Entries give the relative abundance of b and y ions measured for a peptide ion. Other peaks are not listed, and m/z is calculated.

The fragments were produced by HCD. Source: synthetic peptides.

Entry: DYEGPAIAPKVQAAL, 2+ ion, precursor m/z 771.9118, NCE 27
132.102, 96 <y1>
203.139, 152 <y2>
274.176, 47 <y3>
279.098, 345 <b2>
402.235, 48 <y4>
408.140, 151 <b3>
465.162, 136 <b4>
501.303, 17 <y5>
539.835, 189 <y11²⁺>
562.214, 12 <b5>
568.345, 38 <y12²⁺>
629.398, 47 <y6>
632.867, 17 <y13²⁺>
633.251, 234 <b6>
635.327, 26 <b12²⁺>
670.846, 74 <b13²⁺>
706.364, 45 <b14²⁺>
726.451, 767 <y7>
746.336, 244 <b7>
797.488, 999 <y8>
817.373, 123 <b8>
910.572, 225 <y9>
981.609, 72 <y10>
1042.520, 14 <b10>
1078.662, 260 <y11>
1135.683, 262 <y12>
1141.589, 42 <b11>
1264.726, 38 <y13>
1269.647, 51 <b12>
1340.684, 35 <b13>

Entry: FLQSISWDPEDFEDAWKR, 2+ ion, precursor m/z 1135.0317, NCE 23
175.119, 56 <y1>
303.214, 37 <y2>
389.218, 75 <b3>
476.250, 89 <b4>
489.293, 41 <y3>
560.330, 108 <y4>
589.334, 124 <b5>
675.357, 35 <y5>
676.366, 50 <b6>
840.868, 38 <y13²⁺>
897.410, 45 <y14²⁺>
940.926, 86 <y15²⁺>
951.468, 198 <y7>
977.473, 378 <b8>
1004.955, 145 <y16²⁺>
1066.495, 62 <y8>
1292.591, 999 <y10>
1318.595, 116 <b11>
1407.618, 267 <y11>
1593.697, 167 <y12>
1594.706, 75 <b13>
1680.729, 375 <y13>
1880.845, 43 <y15>

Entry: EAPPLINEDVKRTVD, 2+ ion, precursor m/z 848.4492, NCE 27
201.087, 15 <b2>
298.140, 6 <b3>
490.262, 20 <y4>
508.277, 8 <b5>
594.815, 4 <y10²⁺>
618.357, 7 <y5>
621.361, 22 <b6>
699.883, 27 <y12²⁺>
717.425, 20 <y6>
748.409, 999 <y13²⁺>
781.930, 19 <b14²⁺>
783.928, 28 <y14²⁺>
832.452, 10 <y7>
961.495, 7 <y8>
1075.538, 62 <y9>
1188.622, 29 <y10>
1301.706, 6 <y11>
1398.759, 42 <y12>
1495.812, 9 <y13>

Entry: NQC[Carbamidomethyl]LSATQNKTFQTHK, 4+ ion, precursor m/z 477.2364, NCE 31
147.113, 508 <y1>
243.109, 409 <b2>
284.172, 161 <y2>
385.219, 88 <y3>
403.139, 339 <b3>
435.230, 120 <y11³⁺>
502.270, 452 <y8²⁺>
513.278, 257 <y4>
516.224, 145 <b4>
555.279, 144 <y14³⁺>
566.299, 331 <y9²⁺>
616.823, 999 <y10²⁺>
652.341, 533 <y11²⁺>
660.346, 280 <y5>
695.857, 941 <y12²⁺>
752.399, 139 <y13²⁺>
761.394, 285 <y6>
1003.532, 97 <y8>

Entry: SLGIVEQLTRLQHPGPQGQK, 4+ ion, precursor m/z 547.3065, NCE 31
147.113, 191 <y1>
201.123, 686 <b2>
258.145, 368 <b3>
275.171, 14 <y2>
326.170, 15 <y9³⁺>
332.193, 66 <y3>
356.193, 468 <y7²⁺>
371.229, 64 <b4>
424.722, 80 <y8²⁺>
529.962, 23 <y14³⁺>
545.294, 24 <y10²⁺>
557.304, 131 <y5>
572.976, 205 <y15³⁺>
605.999, 678 <y16³⁺>
614.326, 154 <y6>
623.344, 59 <y11²⁺>
643.694, 135 <y17³⁺>
662.701, 930 <y18³⁺>
673.868, 245 <y12²⁺>
711.378, 999 <y7>
727.398, 28 <b7>
730.410, 321 <y13²⁺>
794.439, 444 <y14²⁺>
848.437, 110 <y8>
858.961, 656 <y15²⁺>
908.495, 470 <y16²⁺>
1089.580, 18 <y10>

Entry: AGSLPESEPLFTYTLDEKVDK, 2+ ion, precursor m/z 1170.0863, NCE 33
216.098, 659 <b3>
262.140, 179 <y2>
361.208, 91 <y3>
489.303, 195 <y4>
618.346, 308 <y5>
733.373, 239 <y6>
784.914, 150 <y13²⁺>
846.457, 150 <y7>
947.504, 244 <y8>
1005.999, 298 <y17²⁺>
1110.568, 260 <y9>
1211.615, 380 <y10>
1358.684, 253 <y11>
1568.821, 999 <y13>
1784.895, 94 <y15>

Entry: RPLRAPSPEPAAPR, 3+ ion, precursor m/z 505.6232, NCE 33
175.119, 488 <y1>
256.153, 238 <y5²⁺>
262.177, 113 <b4²⁺>
272.172, 185 <y2>
297.695, 81 <b5²⁺>
343.209, 59 <y3>
369.201, 49 <y7²⁺>
389.738, 113 <b7²⁺>
414.246, 45 <y4>
502.785, 587 <b9²⁺>
511.299, 999 <y5>
586.830, 181 <b11²⁺>
622.349, 428 <b12²⁺>
631.354, 85 <y12²⁺>
640.341, 89 <y6>
670.875, 62 <b13²⁺>
679.881, 815 <y13²⁺>
737.394, 229 <y7>
824.426, 56 <y8>
921.479, 90 <y9>
992.516, 36 <y10>

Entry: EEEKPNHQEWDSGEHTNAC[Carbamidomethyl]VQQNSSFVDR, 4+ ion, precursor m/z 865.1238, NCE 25
175.119, 245 <y1>
259.092, 132 <b2>
290.146, 209 <y2>
389.214, 214 <y3>
432.696, 40 <b7²⁺>
476.728, 100 <y8²⁺>
496.725, 199 <b8²⁺>
536.283, 324 <y4>
540.757, 79 <y9²⁺>
561.247, 238 <b9²⁺>
623.315, 585 <y5>
645.270, 80 <b16³⁺>
654.286, 75 <b10²⁺>
683.284, 145 <b17³⁺>
705.825, 40 <y12²⁺>
706.963, 292 <b18³⁺>
710.347, 889 <y6>
711.800, 149 <b11²⁺>
727.326, 41 <b6>
755.316, 123 <b12²⁺>
760.307, 535 <b19³⁺>
793.329, 307 <b20³⁺>
824.390, 999 <y7>
836.016, 343 <b21³⁺>
848.348, 122 <b14²⁺>
878.702, 130 <b22³⁺>
911.057, 63 <y23³⁺>
916.877, 63 <b15²⁺>
945.727, 31 <b24³⁺>
952.448, 745 <y8>
967.401, 84 <b16²⁺>
981.422, 60 <y25³⁺>
992.443, 51 <b8>
1018.448, 87 <y18²⁺>
1024.422, 101 <b17²⁺>
1059.941, 282 <b18²⁺>
1075.961, 107 <y19²⁺>
1080.507, 367 <y9>
1121.486, 41 <b9>
1139.956, 415 <b19²⁺>
1169.001, 122 <y20²⁺>
1179.575, 95 <y10>
1189.491, 530 <b20²⁺>
1233.522, 62 <y21²⁺>
1253.520, 290 <b21²⁺>
1317.549, 41 <b22²⁺>
1339.606, 48 <y11>
1410.643, 34 <y12>
1422.592, 51 <b11>